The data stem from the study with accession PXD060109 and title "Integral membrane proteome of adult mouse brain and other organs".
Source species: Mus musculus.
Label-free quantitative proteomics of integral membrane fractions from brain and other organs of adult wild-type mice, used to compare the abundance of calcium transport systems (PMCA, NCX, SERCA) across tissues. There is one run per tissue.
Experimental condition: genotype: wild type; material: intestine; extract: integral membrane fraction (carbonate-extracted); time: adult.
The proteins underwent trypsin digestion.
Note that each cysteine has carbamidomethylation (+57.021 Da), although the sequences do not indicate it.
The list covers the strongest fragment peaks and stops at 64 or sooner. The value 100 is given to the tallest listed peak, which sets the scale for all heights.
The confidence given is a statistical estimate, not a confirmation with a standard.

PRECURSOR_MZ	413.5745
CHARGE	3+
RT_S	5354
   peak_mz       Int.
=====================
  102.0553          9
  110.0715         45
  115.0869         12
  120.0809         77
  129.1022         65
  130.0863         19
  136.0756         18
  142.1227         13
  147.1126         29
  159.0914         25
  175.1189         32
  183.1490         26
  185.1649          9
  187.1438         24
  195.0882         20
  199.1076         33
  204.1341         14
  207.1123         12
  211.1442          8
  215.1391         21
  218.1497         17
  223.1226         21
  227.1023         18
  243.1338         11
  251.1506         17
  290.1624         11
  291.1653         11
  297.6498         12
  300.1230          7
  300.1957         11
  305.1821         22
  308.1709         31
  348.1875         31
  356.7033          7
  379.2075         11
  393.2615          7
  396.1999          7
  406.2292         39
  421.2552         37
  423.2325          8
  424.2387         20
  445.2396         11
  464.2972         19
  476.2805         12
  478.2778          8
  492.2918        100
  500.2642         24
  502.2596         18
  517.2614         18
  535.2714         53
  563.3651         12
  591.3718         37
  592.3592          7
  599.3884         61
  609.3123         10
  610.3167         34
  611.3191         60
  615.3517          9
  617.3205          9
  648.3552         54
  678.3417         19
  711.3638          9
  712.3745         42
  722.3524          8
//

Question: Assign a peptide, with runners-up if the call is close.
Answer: HGLLAVLETSAK
Estimated confidence: almost certain, 99%

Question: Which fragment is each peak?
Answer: 492.2918: b5, 129.1022: y1-H2O, 648.3552: y6, 535.2714: y5, 110.0715: H immonium, 406.2292: y4, 421.2552: b4, 308.1709: b3, 147.1126: y1, 305.1821: y3, 195.0882: b2, 464.2972: a5, 130.0863: y1-NH3, 517.2614: y5-H2O, 218.1497: y2, 290.1624: b3-H2O, 102.0553: E immonium, 393.2615: a4

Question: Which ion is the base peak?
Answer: m/z 492.2918, ion b5, the first 5 residues (HGLLA), charge 1+.